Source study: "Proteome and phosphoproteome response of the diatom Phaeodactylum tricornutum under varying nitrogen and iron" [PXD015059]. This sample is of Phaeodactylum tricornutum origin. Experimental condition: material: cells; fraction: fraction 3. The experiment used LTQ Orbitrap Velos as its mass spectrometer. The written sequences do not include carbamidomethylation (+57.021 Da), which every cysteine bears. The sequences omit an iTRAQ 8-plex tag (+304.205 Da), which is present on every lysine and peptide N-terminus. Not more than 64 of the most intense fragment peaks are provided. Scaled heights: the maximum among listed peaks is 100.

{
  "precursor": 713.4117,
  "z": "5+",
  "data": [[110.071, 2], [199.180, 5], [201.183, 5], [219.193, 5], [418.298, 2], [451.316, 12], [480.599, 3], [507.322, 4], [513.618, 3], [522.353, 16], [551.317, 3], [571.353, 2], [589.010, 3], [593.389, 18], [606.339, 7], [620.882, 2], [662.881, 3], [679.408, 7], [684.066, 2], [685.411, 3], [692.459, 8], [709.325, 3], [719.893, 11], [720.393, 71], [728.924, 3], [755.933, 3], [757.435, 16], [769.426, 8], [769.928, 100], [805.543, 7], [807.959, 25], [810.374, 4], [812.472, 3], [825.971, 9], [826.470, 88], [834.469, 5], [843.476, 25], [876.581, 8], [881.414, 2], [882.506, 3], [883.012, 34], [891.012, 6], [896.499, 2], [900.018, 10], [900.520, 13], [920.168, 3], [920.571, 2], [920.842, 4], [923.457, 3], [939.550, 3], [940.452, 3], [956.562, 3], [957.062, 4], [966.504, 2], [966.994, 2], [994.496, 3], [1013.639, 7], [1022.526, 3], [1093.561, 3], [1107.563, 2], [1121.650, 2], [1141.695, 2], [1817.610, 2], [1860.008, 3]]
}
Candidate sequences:
1. KETEDLDVIIIATGSEVQHALVAAK, 0.99
Mods: only the fixed ones; Chemical formula: C137[13C]21H268N39[15N]3O49; Mass error: -4.6 ppm; Bond coverage: 20 of 24; Residues the ladder does not order: K1-D5
Peak annotations: H immonium = 110.07 | y1 = 451.32 | y7^2 = 507.32 | y2 = 522.35 | y8^2 = 571.35 | y3 = 593.39 | b5^2 = 606.34 | y9^2 = 620.88 | b6^2 = 662.88 | y10^2 = 685.41 | y4 = 692.46 | b7^2 = 720.39 | y11^2 = 728.92 | y12^2 = 757.44 | b8^2 = 769.93 | y5 = 805.54 | y13^2 = 807.96 | b9^2 = 826.47 | y14-18^2 = 834.47 | y14^2 = 843.48 | y6 = 876.58 | b10^2 = 883.01 | y15-18^2 = 891.01 | b19^3 = 896.50 | y15^2 = 900.02 | y15^2+i = 900.52 | b20^3 = 920.17 | b11^2 = 939.55 | y16^2 = 956.56 | y16^2+i = 957.06 | y7 = 1013.64 | y8 = 1141.70